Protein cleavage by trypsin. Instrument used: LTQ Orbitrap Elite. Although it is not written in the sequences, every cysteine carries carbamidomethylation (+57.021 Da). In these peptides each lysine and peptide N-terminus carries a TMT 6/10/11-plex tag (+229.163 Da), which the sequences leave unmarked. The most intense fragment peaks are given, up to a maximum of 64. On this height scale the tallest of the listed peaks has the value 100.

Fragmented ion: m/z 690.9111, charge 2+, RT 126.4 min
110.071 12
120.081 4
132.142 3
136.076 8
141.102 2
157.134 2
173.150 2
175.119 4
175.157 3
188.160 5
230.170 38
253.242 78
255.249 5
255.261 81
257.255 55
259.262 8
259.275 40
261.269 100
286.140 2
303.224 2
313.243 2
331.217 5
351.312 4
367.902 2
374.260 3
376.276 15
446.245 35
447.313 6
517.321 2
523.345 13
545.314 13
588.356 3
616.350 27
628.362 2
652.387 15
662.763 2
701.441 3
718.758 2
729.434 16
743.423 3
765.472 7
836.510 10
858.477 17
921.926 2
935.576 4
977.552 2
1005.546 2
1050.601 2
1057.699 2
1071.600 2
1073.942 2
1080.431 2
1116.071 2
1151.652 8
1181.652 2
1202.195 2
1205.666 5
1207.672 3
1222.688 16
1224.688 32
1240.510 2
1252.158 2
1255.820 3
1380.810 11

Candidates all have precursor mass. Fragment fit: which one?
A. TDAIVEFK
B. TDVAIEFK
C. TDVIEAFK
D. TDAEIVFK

Option B, TDVAIEFK. b and y ions matched: 10 for A, 14 for B, 10 for C and 8 for D.

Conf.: very high, 99%
Peak assignments: 120.081 = immonium F, 230.170 = tag ion, 286.140 = int(DVA), 303.224 = a1, 331.217 = b1, 376.276 = y1, 446.245 = b2, 517.321 = a3, 523.345 = y2, 545.314 = b3, 588.356 = a4, 616.350 = b4, 652.387 = y3, 701.441 = a5, 729.434 = b5, 765.472 = y4, 836.510 = y5, 858.477 = b6, 935.576 = y6, 977.552 = a7, 1005.546 = b7, 1050.601 = y7, 1380.810 = prec